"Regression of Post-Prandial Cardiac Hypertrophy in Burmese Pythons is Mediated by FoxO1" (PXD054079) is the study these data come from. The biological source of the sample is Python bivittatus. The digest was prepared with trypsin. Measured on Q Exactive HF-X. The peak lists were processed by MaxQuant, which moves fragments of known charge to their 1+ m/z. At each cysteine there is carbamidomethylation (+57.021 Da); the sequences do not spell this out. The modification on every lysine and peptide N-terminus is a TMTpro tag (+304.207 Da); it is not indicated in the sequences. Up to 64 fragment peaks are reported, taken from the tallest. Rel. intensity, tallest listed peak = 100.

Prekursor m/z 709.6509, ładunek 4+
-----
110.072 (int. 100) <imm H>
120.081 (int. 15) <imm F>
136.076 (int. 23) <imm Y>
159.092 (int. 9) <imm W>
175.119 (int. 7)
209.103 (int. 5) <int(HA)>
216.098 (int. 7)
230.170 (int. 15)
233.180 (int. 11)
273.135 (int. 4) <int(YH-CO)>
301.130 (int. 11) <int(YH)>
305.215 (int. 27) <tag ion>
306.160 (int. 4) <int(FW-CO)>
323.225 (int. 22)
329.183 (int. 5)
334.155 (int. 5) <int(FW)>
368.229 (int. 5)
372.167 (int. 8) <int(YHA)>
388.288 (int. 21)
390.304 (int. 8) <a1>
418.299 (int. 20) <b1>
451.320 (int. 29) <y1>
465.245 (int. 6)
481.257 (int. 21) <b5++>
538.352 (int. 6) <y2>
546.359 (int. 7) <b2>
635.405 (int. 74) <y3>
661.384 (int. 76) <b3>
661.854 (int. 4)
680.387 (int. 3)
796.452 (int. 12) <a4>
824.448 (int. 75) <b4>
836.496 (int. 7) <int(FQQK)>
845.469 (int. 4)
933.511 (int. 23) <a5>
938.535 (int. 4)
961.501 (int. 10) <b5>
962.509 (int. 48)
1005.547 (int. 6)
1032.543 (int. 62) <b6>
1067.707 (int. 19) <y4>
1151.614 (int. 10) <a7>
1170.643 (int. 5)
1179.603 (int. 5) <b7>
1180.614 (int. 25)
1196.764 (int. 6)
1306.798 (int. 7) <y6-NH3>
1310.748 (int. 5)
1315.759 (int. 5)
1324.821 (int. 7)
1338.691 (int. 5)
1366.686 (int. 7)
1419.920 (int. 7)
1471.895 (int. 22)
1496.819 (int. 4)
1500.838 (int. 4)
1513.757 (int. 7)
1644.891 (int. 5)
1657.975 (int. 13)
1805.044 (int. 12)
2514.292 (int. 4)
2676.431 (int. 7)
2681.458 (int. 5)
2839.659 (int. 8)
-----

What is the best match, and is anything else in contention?
IQDYHAFWFQQKPSK
Confidence: 0.99

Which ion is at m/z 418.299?
The ion at m/z 418.299 is b1, corresponding to the first residue (I), charge 1+.

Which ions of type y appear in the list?
y1, y2, y3 and y4.

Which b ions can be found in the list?
b1, b2, b3, b4, b5, b6 and b7.